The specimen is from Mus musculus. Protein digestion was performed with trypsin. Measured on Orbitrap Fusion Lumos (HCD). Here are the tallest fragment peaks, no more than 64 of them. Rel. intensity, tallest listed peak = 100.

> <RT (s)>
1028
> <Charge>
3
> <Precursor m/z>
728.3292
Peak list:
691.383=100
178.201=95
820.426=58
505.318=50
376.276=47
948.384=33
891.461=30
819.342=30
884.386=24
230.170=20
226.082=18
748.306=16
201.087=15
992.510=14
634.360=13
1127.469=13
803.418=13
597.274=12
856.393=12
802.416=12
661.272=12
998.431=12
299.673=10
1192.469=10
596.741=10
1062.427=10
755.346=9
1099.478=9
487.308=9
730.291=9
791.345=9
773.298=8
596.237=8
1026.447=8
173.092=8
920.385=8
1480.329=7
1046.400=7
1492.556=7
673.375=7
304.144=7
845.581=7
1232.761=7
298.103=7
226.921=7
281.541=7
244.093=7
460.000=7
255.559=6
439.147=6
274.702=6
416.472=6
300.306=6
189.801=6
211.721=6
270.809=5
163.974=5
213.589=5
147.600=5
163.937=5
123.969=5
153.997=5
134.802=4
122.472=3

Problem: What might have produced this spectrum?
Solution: RM(+15.99)QNDSAENETAEGEEK(+229.16) [secure]

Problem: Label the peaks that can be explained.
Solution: 173.092 int(TA), 201.087 int(AE), 226.082 int(EN-H2O), 230.170 whole tag, 244.093 int(EN), 304.144 b2, 376.276 y1, 487.308 y2-H2O, 505.318 y2, 596.237 b10^2+, 596.741 b10^2+ isotope, 597.274 b5-CH4SO, 634.360 y3, 661.272 b5, 673.375 y4-H2O, 691.383 y4, 730.291 b6-H2O, 748.306 b6, 755.346 b7-CH4SO, 791.345 a7, 802.416 y5-H2O, 819.342 b7, 820.426 y5, 884.386 b8-CH4SO, 891.461 y6, 920.385 a8, 948.384 b8, 992.510 y7, 998.431 b9-CH4SO, 1062.427 b9, 1127.469 b10-CH4SO

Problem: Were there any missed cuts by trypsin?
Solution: Number missed: 1, directly after R1.